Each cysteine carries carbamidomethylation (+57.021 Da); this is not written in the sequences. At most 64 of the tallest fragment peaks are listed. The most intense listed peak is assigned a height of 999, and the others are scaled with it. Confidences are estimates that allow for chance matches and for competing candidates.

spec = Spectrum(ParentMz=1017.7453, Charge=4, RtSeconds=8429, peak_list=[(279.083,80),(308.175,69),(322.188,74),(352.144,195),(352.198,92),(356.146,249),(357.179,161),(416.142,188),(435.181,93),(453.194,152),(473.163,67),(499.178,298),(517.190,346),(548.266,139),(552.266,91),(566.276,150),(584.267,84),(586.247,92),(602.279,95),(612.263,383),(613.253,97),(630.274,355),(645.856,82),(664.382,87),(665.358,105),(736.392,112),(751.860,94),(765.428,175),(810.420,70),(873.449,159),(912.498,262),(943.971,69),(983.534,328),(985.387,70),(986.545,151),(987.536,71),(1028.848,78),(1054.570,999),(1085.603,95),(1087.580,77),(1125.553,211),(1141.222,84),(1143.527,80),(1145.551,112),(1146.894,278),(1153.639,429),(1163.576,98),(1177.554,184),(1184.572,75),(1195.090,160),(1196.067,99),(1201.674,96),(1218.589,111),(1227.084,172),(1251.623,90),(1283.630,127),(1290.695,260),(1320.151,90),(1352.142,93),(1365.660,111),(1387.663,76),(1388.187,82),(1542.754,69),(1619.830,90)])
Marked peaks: 664.38 is y5 | 765.43 is y6 +T | 912.50 is y7 +F | 983.53 is y8 +A | 1054.57 is y9 +A | 1153.64 is y10 +V | 1290.70 is y11 +H | 645.86 is y11²⁺ | 1619.83 is y14 +SNQ | 810.42 is y14²⁺ | 1177.55 is y20²⁺ | 1227.08 is y21²⁺ +V | 1283.63 is y22²⁺ +I | 1352.14 is y23²⁺ +H | 1387.66 is y24²⁺ +A | 1146.89 is y30³⁺ | 279.08 is b2 +M[+15.9949]M | 416.14 is b3 +H | 517.19 is b4 +T | 630.27 is b5 +I | 1365.66 is b12 | 751.86 is b13²⁺ +H | 1145.55 is y20-CH4SO²⁺ | 1195.09 is y21-CH4SO²⁺ | 1251.62 is y22-CH4SO²⁺ | 1320.15 is y23-CH4SO²⁺ | 352.14 is b3-CH4SO | 453.19 is b4-CH4SO | 499.18 is b4-H2O | 566.28 is b5-CH4SO | 612.26 is b5-H2O | 602.28 is a5 | 308.18 is int HVA | 322.19 is int LAH | 352.20 is int HTI | 356.15 is int PEE | 552.27 is int PEEPV
Peptide candidates:
  M[+15.9949]MHTIPEEPVLAHIVSQM[+15.9949]ENESNQHVAAFTYNVLR (80%)
  MM[+15.9949]HTIPEEPVLAHIVSQM[+15.9949]ENESNQHVAAFTYNVLR (20%)
Measured neutral mass: 4066.952 Da

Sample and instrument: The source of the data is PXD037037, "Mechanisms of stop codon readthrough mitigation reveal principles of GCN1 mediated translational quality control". Species in the dataset: Caenorhabditis elegans and Homo sapiens. Enzymatic digestion was performed using trypsin. Instrument used: Q Exactive HF. Fragmentation used: HCD.